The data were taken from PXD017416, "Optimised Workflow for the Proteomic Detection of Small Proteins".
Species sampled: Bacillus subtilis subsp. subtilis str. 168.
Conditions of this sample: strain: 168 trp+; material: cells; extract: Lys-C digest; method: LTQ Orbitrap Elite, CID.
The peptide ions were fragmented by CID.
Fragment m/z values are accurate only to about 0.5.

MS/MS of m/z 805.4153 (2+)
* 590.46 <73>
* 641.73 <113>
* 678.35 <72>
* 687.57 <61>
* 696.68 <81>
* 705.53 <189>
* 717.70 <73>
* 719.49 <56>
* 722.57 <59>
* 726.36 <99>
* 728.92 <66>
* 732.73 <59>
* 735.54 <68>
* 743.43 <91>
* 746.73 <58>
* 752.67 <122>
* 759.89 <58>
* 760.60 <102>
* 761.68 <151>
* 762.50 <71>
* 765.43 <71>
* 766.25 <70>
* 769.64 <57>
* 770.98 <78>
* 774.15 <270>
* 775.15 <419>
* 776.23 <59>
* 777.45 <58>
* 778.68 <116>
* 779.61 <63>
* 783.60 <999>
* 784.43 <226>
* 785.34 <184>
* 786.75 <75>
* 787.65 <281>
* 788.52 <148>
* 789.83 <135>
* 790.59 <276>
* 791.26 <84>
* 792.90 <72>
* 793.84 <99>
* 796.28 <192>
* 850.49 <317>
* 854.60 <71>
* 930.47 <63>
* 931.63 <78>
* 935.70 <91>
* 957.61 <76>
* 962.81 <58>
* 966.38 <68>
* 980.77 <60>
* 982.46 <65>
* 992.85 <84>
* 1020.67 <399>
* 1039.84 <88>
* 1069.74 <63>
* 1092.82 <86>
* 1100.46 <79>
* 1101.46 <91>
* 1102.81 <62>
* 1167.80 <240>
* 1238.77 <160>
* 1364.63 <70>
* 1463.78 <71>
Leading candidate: no confident match
Observed mass: 1608.816 Da